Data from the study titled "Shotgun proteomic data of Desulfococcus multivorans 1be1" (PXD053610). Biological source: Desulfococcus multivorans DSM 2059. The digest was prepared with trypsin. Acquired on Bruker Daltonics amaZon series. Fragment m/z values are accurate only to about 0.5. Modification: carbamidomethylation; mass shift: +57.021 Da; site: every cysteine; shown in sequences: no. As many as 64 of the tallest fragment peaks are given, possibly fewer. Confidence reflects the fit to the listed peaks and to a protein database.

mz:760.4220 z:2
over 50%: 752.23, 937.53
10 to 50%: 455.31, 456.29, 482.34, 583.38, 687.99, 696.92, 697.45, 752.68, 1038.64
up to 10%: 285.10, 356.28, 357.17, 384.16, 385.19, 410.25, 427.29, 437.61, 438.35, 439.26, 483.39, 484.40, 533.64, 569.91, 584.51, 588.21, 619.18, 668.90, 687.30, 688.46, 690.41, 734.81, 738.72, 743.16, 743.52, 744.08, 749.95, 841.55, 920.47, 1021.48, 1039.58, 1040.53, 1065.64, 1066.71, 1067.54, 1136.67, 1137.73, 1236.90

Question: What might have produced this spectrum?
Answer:
  GQVVAKPGSITPHTK - 99%

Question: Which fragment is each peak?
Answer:
y4	482.34
y9	937.53
y10	1065.64
y11	1136.67
b3	285.10
b4	384.16
b5	455.31
b11	1038.64
b5-NH3	438.35
a4	356.28
a5	427.29
y5 or b6	583.38
b11 isotope	1039.58
y11 isotope	1137.73